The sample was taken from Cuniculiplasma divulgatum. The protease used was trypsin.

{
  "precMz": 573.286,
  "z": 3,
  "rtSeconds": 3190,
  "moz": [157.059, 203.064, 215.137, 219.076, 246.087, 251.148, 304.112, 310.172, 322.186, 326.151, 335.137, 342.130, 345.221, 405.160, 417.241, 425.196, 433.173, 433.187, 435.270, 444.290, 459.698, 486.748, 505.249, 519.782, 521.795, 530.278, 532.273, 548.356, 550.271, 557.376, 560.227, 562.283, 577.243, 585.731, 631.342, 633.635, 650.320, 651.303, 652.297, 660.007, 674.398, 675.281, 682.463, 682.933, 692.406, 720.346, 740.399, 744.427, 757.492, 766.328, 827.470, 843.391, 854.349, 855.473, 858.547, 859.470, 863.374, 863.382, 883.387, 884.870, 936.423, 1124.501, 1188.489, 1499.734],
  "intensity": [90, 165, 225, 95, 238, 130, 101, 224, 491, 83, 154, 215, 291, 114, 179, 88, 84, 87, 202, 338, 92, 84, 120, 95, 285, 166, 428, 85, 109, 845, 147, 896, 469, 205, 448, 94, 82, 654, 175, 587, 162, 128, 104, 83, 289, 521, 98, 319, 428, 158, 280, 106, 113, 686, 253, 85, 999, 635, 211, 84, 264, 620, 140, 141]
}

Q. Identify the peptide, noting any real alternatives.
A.
#1 IAHLISGYPDPEDYK (confidence 99%)

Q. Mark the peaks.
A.
310.172 y2
322.186 b3
326.151 y5++
342.130 DPE internal
425.196 y3
433.173 GYPD internal
435.270 b4
548.356 b5
577.243 y10-NH3++
651.303 y5
674.398 b7-H2O
692.406 b7
766.328 y6
827.470 a8
855.473 b8
863.382 y7

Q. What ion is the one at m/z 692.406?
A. Identity of m/z 692.406: b7 - the first 7 residues (IAHLISG), charge 1+.

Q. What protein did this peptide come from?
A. Sulfide:quinone oxidoreductase (CPM_1392, A0A1N5VJ58), residues 312 to 326.